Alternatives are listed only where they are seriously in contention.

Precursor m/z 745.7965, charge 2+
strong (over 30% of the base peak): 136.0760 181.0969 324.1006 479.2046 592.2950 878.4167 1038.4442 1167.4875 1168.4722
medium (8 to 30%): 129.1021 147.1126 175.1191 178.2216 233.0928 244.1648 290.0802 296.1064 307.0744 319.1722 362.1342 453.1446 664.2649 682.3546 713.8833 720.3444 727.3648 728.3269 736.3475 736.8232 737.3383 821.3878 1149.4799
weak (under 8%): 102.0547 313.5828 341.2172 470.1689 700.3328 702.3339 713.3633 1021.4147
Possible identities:
* YC[Carbamidomethyl]EC[Carbamidomethyl]GTQLC[Carbamidomethyl]GSR (confident, 99%)
PTMs: carbamidomethylation on C2, carbamidomethylation on C4 and carbamidomethylation on C9
Backbone bonds with an ion: 10 of 11
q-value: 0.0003
Cleavage: one end was not made by the enzyme
Peak annotations:
* 175.1191 = y1
* 319.1722 = y3
* 479.2046 = y4
* 592.2950 = y5
* 720.3444 = y6
* 821.3878 = y7
* 878.4167 = y8
* 1038.4442 = y9
* 1167.4875 = y10
* 664.2649 = y11^2+
* 324.1006 = b2
* 453.1446 = b3
* 702.3339 = y6-18
* 1021.4147 = y9-17
* 1149.4799 = y10-18
* 296.1064 = a2
* 290.0802 = int C[Carbamidomethyl]E
* 102.0547 = immonium E
* 136.0760 = immonium Y
* 1168.4722 = y10 13C

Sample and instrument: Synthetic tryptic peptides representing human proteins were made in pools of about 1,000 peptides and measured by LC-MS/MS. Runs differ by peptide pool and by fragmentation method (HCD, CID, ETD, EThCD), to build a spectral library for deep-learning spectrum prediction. The sample: run type: standard; material: synthetic tryptic peptide pool. The mass spectrometer used was Orbitrap Fusion ETD, with HCD as the fragmentation method. Origin: chemical peptide synthesis.